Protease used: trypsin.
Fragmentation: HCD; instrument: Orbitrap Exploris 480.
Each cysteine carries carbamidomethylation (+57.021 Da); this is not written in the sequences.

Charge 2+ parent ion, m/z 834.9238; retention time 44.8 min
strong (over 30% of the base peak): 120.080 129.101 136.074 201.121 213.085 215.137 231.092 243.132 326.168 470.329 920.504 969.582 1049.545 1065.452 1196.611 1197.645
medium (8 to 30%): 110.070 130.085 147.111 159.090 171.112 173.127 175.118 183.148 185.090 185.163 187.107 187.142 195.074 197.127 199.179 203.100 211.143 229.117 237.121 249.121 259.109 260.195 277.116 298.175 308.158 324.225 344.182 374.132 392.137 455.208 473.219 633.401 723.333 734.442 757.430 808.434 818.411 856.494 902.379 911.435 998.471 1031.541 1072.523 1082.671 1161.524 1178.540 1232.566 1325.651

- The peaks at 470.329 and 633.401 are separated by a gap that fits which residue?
  Spacing 163.072 -> tyrosine (Y), residue mass 163.063.

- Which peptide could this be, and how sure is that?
  ETIEFEGETYPLLK
Estimated confidence: firm, 99%

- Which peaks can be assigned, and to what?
  immonium F	120.080
y1-18	129.101
y1-17	130.085
immonium Y	136.074
y1	147.111
int(PL-28)	183.148
int(TI-28)	187.142
int(TI-18)	197.127
a2	203.100
int(PL)	211.143
b2-18	213.085
int(TI)	215.137
b2	231.092
int(IE)	243.132
int(EF-28)	249.121
y2	260.195
int(EF)	277.116
int(PLL)	324.225
b3-18	326.168
b3	344.182
b4-18	455.208
y4	470.329
b4	473.219
y5	633.401
y6	734.442
y8	920.504
y9-18	1031.541
y9	1049.545
y10	1196.611
y11	1325.651

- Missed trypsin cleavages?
  Missed cleavages: none.